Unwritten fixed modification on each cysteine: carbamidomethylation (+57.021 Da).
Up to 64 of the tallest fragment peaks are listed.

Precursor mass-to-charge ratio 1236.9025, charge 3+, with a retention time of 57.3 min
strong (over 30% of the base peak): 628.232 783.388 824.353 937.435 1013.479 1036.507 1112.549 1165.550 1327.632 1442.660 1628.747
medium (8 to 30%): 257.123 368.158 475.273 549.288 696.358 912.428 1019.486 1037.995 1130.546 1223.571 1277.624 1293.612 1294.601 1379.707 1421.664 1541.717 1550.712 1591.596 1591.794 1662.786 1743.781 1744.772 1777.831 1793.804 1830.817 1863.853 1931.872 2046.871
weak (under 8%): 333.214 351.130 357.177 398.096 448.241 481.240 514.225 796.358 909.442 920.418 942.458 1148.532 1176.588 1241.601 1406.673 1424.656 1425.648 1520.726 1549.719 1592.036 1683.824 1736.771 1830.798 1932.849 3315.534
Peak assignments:
* 333.214 = y3+
* 448.241 = y4+
* 549.288 = y5+
* 696.358 = y6+
* 783.388 = y7+
* 912.428 = y8+
* 1013.479 = y9+
* 1112.549 = y10+
* 1327.632 = y12+
* 1442.660 = y13+
* 1541.717 = y14+
* 1628.747 = y15+
* 1743.781 = y16+
* 1830.817 = y17+
* 1931.872 = y18+
* 2046.871 = y19+
* 628.232 = b6+
* 824.353 = b8+
* 937.435 = b9+
* 1036.507 = b10+
* 1165.550 = b11+
* 1293.612 = b12+
* 1421.664 = b13+
* 1549.719 = b14+
* 1662.786 = b15+
* 1777.831 = b16+
* 1223.571 = y11-NH3+
* 1424.656 = y13-H2O+
* 1425.648 = y13-NH3+
* 920.418 = b9-NH3+
* 1019.486 = b10-NH3+
* 1148.532 = b11-NH3+
* 796.358 = a8+
* 909.442 = a9+
* 257.123 = internal QQ
* 357.177 = internal VEQ
* 514.225 = internal EQQQ
* 1744.772 = y16+ M+1
Candidate sequences:
1. NSSDHSPVIVEQQQLDTSDSVDSQVTESFTDSVK, 0.99
PTMs: none; Elemental formula: C153H242N42O65; Monoisotopic mass: 3707.6922 Da; Explained intensity: 78%; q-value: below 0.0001; From protein: Disulfide oxidoreductase, putative (A0A3Q0KMX7); Position in protein: 163-196; Order taken from the database: N1-S6, P7-V8, S23-Q24, S32-K34

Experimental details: The sample was obtained from Schistosoma mansoni. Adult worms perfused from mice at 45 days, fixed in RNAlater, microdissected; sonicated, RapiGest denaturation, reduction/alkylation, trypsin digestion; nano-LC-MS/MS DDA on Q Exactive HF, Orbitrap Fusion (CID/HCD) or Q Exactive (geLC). Conditions of this sample: material: esophageal fragment; time: adult, 45 days after mouse infection. Enzyme used for proteolysis: trypsin.